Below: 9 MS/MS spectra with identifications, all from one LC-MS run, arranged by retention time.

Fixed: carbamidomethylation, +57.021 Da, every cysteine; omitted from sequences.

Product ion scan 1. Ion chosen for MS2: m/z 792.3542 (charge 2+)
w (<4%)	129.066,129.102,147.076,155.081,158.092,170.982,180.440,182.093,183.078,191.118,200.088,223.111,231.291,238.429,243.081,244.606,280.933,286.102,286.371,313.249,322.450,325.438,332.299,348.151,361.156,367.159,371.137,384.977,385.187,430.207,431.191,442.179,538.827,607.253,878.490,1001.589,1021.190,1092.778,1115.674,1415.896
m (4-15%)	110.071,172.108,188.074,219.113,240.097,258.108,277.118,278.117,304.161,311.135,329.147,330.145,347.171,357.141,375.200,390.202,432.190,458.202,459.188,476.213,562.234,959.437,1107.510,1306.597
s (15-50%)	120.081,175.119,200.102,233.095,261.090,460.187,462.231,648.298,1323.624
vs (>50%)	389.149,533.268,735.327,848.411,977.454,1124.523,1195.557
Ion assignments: 120.081 is F immonium, 158.092 is y1-NH3, 172.108 is internal-QA-CO, 175.119 is y1, 191.118 is internal-AF-CO, 200.102 is internal-QA, 219.113 is internal-AF, 233.095 is a2, 240.097 is internal-EQ-H2O, 243.081 is b2-H2O, 258.108 is internal-EQ, 261.090 is b2, 277.118 is internal-FE, 304.161 is y2, 311.135 is internal-EQA-H2O, 329.147 is internal-EQA, 347.171 is internal-QAF, 361.156 is a3, 371.137 is b3-H2O, 375.200 is y3, 389.149 is b3, 390.202 is internal-FEL, 432.190 is a4, 442.179 is b4-H2O, 460.187 is b4, 462.231 is y4, 476.213 is internal-EQAF, 533.268 is y5, 607.253 is b5, 648.298 is y6, 735.327 is y7, 848.411 is y8, 959.437 is y9-H2O, 977.454 is y9, 1124.523 is y10, 1195.557 is y11, 1306.597 is y12-NH3, 1323.624 is y12
Top candidate: MEQAFELSDASAER
Match confidence: high, 99%
Next best: none
Share of listed intensity explained: 86%; Backbone bonds with an ion: 12 of 13; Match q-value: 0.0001; Precursor neutral mass: 1582.694 Da

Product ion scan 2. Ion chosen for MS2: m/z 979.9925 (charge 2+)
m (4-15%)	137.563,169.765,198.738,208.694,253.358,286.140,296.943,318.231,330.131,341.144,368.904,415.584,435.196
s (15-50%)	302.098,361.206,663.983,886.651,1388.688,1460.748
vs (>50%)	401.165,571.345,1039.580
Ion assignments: 286.140 is internal-DAV, 302.098 is internal-DDA, 330.131 is b3, 341.144 is internal-PDQ, 361.206 is y3, 401.165 is b4, 571.345 is y5, 1039.580 is y9, 1388.688 is y12
Top candidate: VDDAVASFDPDQKPIVDK
Match confidence: fairly high, 90%
Next best: none
Share of listed intensity explained: 68%; Backbone bonds with an ion: 6 of 17; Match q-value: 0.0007; Precursor neutral mass: 1957.970 Da

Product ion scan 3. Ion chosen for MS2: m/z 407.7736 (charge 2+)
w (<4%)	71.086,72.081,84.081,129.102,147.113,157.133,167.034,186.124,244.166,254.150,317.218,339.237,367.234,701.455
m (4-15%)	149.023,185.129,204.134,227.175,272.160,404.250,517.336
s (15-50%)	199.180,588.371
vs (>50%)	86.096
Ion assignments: 84.081 is K-NH3 immonium, 86.096 is L/I immonium, 129.102 is y1-H2O, 147.113 is y1, 157.133 is internal-LA-CO, 185.129 is internal-LA, 186.124 is y2-H2O, 199.180 is a2, 204.134 is y2, 227.175 is b2, 254.150 is internal-ALS-H2O, 272.160 is internal-ALS, 317.218 is y3, 404.250 is y4, 517.336 is y5, 588.371 is y6, 701.455 is y7
Top candidate: LLALSLGK
Match confidence: high, 99%
Next best: none
Share of listed intensity explained: 92%; Backbone bonds with an ion: 7 of 7; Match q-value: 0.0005; Precursor neutral mass: 813.533 Da

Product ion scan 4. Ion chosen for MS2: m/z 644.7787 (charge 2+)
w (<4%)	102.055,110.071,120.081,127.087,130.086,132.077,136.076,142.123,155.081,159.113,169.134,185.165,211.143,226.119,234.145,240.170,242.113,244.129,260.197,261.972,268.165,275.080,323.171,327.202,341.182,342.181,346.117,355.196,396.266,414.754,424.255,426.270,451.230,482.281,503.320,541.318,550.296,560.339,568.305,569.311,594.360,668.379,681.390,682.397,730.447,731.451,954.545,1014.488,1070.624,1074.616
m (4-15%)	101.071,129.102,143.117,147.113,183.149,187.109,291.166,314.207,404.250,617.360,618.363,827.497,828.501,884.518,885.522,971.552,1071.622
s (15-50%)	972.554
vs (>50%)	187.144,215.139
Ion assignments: 102.055 is E immonium, 120.081 is F immonium, 129.102 is y1-H2O, 130.086 is y1-NH3, 136.076 is Y immonium, 147.113 is y1, 275.080 is b2, 346.117 is b3, 1014.488 is y8
Top candidate: NCAYLEDFEK
Match confidence: fairly high, 90%
Next best: none
Share of listed intensity explained: 6%; Backbone bonds with an ion: 3 of 9; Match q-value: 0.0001; Precursor neutral mass: 1287.543 Da

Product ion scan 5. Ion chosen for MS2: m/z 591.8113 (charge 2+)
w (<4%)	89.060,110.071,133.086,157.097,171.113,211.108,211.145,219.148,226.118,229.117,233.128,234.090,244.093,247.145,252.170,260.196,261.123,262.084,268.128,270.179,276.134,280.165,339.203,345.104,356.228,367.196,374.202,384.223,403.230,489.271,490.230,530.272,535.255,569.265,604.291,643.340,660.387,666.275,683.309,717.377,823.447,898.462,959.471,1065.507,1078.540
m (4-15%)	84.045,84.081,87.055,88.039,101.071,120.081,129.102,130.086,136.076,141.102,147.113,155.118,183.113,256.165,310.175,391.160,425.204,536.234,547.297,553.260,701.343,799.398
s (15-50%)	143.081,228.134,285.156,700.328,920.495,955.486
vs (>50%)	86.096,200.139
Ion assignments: 84.045 is Q-NH3 immonium, 84.081 is K-NH3 immonium, 86.096 is L/I immonium, 87.055 is a1, 88.039 is D immonium, 101.071 is Q immonium, 120.081 is F immonium, 129.102 is y1-H2O, 130.086 is y1-NH3, 136.076 is Y immonium, 147.113 is y1, 157.097 is internal-GV, 171.113 is internal-IG, 200.139 is a2, 211.108 is b2-NH3, 219.148 is internal-VF-CO, 228.134 is b2, 244.093 is internal-QD, 247.145 is internal-VF, 256.165 is internal-GVV, 268.128 is b3-NH3, 270.179 is internal-IGV, 276.134 is internal-FQ, 285.156 is b3, 310.175 is y2, 356.228 is a4, 367.196 is b4-NH3, 384.223 is b4, 391.160 is internal-FQD, 403.230 is internal-GVVF, 425.204 is y3, 490.230 is internal-VFQD, 535.255 is y4-H2O, 536.234 is y4-NH3, 553.260 is y4, 683.309 is y5-NH3, 700.328 is y5, 799.398 is y6, 898.462 is y7, 955.486 is y8
Top candidate: NIGVVFQDYK
Match confidence: high, 99%
Next best: none
Share of listed intensity explained: 76%; Backbone bonds with an ion: 8 of 9; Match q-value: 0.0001; Precursor neutral mass: 1181.608 Da

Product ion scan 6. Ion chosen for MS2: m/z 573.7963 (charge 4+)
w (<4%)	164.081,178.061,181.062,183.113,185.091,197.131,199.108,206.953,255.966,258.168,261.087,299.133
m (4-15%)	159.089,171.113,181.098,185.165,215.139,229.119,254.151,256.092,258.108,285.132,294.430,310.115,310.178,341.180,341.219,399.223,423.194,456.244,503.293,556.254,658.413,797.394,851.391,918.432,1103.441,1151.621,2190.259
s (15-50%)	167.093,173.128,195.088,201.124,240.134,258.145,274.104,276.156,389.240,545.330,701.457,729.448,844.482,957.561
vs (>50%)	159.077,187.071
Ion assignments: 159.077 is a2, 167.093 is internal-GH-CO, 171.113 is internal-IG, 173.128 is internal-SL-CO, 183.113 is internal-SL-H2O, 187.071 is b2, 195.088 is internal-GH, 201.124 is internal-SL, 229.119 is internal-LD, 256.092 is internal-DAS-H2O, 258.108 is b3, 258.145 is y2-H2O, 274.104 is internal-DAS, 276.156 is y2, 285.132 is internal-HF, 310.115 is internal-DGH, 341.219 is internal-AIGV, 389.240 is y3, 399.223 is internal-GVIE, 545.330 is y5, 658.413 is y6, 729.448 is y7, 844.482 is y8, 957.561 is y9
Top candidate: ADASLDGHFVQGHIDAIGVIEK
Match confidence: fairly high, 90%
Next best: none
Share of listed intensity explained: 78%; Backbone bonds with an ion: 9 of 21; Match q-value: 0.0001; Precursor neutral mass: 2291.156 Da

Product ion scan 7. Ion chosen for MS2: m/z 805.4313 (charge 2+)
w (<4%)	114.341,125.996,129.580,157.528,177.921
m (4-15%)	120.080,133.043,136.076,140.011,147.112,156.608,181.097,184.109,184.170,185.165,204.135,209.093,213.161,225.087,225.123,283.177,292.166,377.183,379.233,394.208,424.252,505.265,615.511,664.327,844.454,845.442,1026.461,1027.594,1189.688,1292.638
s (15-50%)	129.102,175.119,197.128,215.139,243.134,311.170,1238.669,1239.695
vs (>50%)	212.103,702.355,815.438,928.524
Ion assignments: 175.119 is y1, 184.109 is internal-PN-CO, 185.165 is internal-VI-CO, 212.103 is internal-PN, 213.161 is internal-VI, 215.139 is a2, 225.123 is b2-H2O, 243.134 is b2, 311.170 is internal-PNV, 424.252 is internal-PNVI, 664.327 is b6-H2O, 702.355 is y7, 815.438 is y8, 928.524 is y9, 1027.594 is y10
Top candidate: ELEPNVILGANGIDR
Match confidence: high, 99%
Next best: none
Share of listed intensity explained: 59%; Backbone bonds with an ion: 6 of 14; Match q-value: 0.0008; Precursor neutral mass: 1608.848 Da

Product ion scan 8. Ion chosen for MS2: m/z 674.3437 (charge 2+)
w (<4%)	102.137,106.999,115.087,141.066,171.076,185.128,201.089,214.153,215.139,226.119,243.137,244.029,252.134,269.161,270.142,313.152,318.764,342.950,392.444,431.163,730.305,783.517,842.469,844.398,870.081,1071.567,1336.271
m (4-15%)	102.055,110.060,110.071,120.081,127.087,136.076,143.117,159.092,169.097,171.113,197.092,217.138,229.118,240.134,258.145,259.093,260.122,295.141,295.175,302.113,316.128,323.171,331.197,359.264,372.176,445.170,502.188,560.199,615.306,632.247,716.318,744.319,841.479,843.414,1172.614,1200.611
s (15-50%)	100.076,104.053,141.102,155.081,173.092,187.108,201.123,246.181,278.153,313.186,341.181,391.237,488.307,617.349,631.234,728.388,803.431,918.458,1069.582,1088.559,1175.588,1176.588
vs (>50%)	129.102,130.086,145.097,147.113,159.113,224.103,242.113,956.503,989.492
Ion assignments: 102.055 is E immonium, 129.102 is y1-H2O, 130.086 is y1-NH3, 143.117 is internal-VA-CO, 145.097 is a2, 147.113 is y1, 155.081 is b2-H2O, 159.092 is W immonium, 159.113 is internal-SV-CO, 169.097 is internal-SV-H2O, 171.113 is internal-VA, 173.092 is b2, 187.108 is internal-SV, 240.134 is internal-SVA-H2O, 242.113 is b3-H2O, 246.181 is y2, 258.145 is internal-SVA, 259.093 is internal-EE, 260.122 is b3, 302.113 is internal-DW, 316.128 is internal-WE, 341.181 is b4-H2O, 359.264 is y3, 372.176 is internal-EEI, 445.170 is internal-WEE, 488.307 is y4, 502.188 is internal-ADWE, 560.199 is internal-DWEE, 617.349 is y5, 803.431 is y6, 918.458 is y7, 989.492 is y8, 1088.559 is y9, 1175.588 is y10, 1176.588 is y10 isotope
Top candidate: ATSVADWEEIVK
Match confidence: high, 99%
Next best: none
Share of listed intensity explained: 60%; Backbone bonds with an ion: 10 of 11; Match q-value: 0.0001; Precursor neutral mass: 1346.673 Da

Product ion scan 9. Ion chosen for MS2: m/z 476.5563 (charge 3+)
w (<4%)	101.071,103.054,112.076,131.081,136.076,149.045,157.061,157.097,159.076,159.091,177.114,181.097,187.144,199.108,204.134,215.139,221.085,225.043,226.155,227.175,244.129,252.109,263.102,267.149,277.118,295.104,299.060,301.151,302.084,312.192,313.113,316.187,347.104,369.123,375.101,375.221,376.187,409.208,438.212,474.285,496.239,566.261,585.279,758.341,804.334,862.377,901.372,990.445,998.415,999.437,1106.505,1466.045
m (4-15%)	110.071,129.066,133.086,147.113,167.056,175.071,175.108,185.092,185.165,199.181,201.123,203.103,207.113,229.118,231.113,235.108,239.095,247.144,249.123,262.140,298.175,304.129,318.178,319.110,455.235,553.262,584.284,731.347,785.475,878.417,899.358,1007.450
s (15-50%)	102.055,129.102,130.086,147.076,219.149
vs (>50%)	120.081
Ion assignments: 102.055 is E immonium, 110.071 is H immonium, 120.081 is F immonium, 129.102 is y1-H2O, 130.086 is y1-NH3, 147.076 is a2, 147.113 is y1, 157.061 is b2-H2O, 175.071 is b2, 201.123 is internal-VE-CO, 204.134 is y2, 207.113 is internal-SF-CO, 219.149 is internal-FV-CO, 229.118 is internal-VE, 235.108 is internal-SF, 247.144 is internal-FV, 249.123 is internal-EF-CO, 252.109 is internal-HN, 277.118 is internal-EF, 301.151 is y3-NH3, 304.129 is b3-H2O, 318.178 is y3, 376.187 is internal-FVE, 438.212 is y4-NH3, 455.235 is y4, 584.284 is y5, 731.347 is y6, 878.417 is y7, 1007.450 is y8
Top candidate: SSFVEFFEHNGK
Match confidence: high, 99%
Next best: none
Share of listed intensity explained: 64%; Backbone bonds with an ion: 9 of 11; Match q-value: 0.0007; Precursor neutral mass: 1426.647 Da

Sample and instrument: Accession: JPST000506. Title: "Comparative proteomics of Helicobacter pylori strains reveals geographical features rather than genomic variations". The study profiles the whole proteomes of 7 Helicobacter pylori strains by LC-MS/MS. It searches the data against a non-redundant tryptic peptide database built from 52 sequenced H. pylori genomes, so that strains without a sequenced genome can also be analysed. Strains are clustered by proteome profile and compared with genome-based clustering, and phosphorylation sites are identified. Experimental condition: organism: Helicobacter pylori. Digestion: trypsin.